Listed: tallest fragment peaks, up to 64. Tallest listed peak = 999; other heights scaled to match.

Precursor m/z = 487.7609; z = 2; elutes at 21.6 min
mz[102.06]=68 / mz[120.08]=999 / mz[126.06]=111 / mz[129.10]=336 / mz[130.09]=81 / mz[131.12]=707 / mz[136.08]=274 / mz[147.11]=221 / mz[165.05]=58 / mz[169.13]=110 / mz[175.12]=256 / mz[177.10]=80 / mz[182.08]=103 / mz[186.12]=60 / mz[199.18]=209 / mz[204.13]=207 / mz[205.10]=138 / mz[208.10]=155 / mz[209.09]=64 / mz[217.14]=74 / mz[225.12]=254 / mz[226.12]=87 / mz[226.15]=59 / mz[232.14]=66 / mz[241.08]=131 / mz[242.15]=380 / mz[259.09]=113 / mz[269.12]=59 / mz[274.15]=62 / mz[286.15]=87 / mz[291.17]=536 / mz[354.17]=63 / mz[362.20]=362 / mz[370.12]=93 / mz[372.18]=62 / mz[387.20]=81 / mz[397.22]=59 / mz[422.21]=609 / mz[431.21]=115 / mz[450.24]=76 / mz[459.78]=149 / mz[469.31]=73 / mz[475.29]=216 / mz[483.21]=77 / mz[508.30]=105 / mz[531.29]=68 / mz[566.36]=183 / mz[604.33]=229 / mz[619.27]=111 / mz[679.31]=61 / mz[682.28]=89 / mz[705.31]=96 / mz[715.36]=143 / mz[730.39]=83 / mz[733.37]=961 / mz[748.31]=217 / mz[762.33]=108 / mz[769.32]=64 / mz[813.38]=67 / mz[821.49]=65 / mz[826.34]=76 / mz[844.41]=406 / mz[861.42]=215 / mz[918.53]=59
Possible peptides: {"LQEELASGK": 0.99}
PTMs: none
Molecular formula: C41H71N11O16
Species: Homo sapiens
Observed mass: 973.507 Da
Order not shown by the fragments: none
Annotated peaks: 733.37 y7, 422.21 y8-H2O++, 291.17 y3, 844.41 y8-NH3, 242.15 b2, 362.20 y4, 129.10 y1-H2O, 225.12 b2-NH3, 604.33 y6, 147.11 y1, 475.29 y5, 204.13 y2, 715.36 y7-H2O, 241.08 internal EE-H2O, 431.21 y8++, 259.09 internal EE, 130.09 y1-NH3, 483.21 b4-NH3, 102.06 immonium E, 354.17 b3-NH3, 186.12 y2-H2O

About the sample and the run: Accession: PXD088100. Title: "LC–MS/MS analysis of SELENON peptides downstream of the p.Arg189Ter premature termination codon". The sample analysed here came from Homo sapiens. The sample: strain: HEK293; material: cultured cells; genotype: expressing wild-type SELENON (FLAG-tagged); treatment: sodium selenite; dose: 1 µM; extract: whole-cell lysate, gel-separated. Proteins were digested with trypsin. Data were collected with HCD fragmentation on Q Exactive.